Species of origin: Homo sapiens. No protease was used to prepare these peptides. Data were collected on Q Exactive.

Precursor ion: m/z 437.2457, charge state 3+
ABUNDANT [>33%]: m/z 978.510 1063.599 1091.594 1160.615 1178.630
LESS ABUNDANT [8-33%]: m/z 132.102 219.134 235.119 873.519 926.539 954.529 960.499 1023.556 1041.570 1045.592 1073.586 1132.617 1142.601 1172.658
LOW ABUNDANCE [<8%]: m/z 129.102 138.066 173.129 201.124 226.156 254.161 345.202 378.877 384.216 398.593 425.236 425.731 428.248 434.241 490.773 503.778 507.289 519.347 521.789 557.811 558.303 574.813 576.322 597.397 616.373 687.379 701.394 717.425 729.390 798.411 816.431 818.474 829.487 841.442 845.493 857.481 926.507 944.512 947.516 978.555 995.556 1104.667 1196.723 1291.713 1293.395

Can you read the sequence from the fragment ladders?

The precursor at m/z 437.2457 with charge 3+ has a neutral mass of 1308.715 Da.

y ladder as read from the C-terminus, with water plus a proton (19.018) as the base:
y1 132.102: +113.084 = L/I
y2 219.134: +87.032 = S
y 616.373: +397.239 = a gap, left open
y 717.425: +101.052 = T
y 818.474: +101.049 = T
y 947.516: +129.042 = E
y 1172.658: +225.142 = a gap consistent with K + P
From the end of the y ladder to the whole peptide (MH+): 137.06 = H

b fragments, read from the N-terminus, starting with one proton (1.007):
b2 235.119: +234.112 = a gap consistent with A + Y, or F + S, or H + P
b 978.510: +743.391 = a gap, left open
b 1091.594: +113.084 = L/I
b 1178.630: +87.036 = S
The last b ion falls 113.08 short of MH+ minus water, which corresponds to L/I

Given the precursor mass, the b ion at 235.119 and the y ion at 1172.658 break bonds that are 97.05 apart: P
Given the precursor mass, the b ion at 235.119 and the y ion at 947.516 break bonds that are 128.09 apart: K
Given the precursor mass, the b ion at 978.510 and the y ion at 616.373 break bonds that are 284.15 apart: a gap consistent with Q + R

Putting the steps together: HPKETT<284.15>LSL. This is not a full sequence. Leu and Ile weigh the same, so both are written L.

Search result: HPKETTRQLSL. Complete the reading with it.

284.15 Da is RQ, whose residues add up to 284.160.
The whole peptide comes to 1308.715 Da, against 1308.715 measured.

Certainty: 0.99
What each peak is: y1 +L 132.102; y2 +S 219.134; y5 +RQL 616.373; y6 +T 717.425; y7 +T 818.474; y8 +E 947.516; y10 +PK 1172.658; b2 +HP 235.119; b7^2+ 425.731; b8 +Q 978.510; b9 +L 1091.594; b10 +S 1178.630; y2-H2O 201.124; b3-H2O 345.202; b8-H2O 960.499; b9-H2O 1073.586; b10-H2O 1160.615; a9 1063.599; int. PK 226.156